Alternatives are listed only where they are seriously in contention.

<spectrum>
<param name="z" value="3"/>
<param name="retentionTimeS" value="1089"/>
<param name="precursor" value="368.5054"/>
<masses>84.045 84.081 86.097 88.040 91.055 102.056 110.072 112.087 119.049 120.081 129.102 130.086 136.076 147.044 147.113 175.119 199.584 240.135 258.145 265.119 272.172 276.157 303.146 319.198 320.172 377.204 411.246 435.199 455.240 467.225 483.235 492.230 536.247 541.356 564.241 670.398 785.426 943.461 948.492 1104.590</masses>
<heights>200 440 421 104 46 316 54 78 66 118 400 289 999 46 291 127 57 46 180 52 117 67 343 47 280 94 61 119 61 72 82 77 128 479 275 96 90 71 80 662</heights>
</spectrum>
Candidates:
* YRYEDTEK: confident
PTMs: none | Error: +1.1 ppm | Share of listed intensity explained: 56% | Bond coverage: 6 of 7 | Stretches of unproven order: Y1-R2
Fragment annotation: y1 147.113, y2 276.157, y3 377.204, y4 492.230, b2 320.172, b3 483.235, y1-H2O 129.102, y1-NH3 130.086, y2-H2O 258.145, b2-NH3 303.146, a3 455.240, immonium E-H2O 84.045, immonium K-NH3 84.081, immonium D 88.040, immonium E 102.056, immonium R-NH3 112.087, immonium Y 136.076
Apparently also in the isolation window: YRDEIRPR/3 at m/z 368.87, with y1 175.119, y2 272.172, b3 435.199, y4 541.356, b4 564.241, y5 670.398, y6 785.426

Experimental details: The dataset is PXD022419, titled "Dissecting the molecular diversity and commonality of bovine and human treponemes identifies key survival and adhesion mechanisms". Experimental condition: organism: Treponema phagedenis; material: cell pellet. The enzyme used for digestion was trypsin. Source instrument: Q Exactive.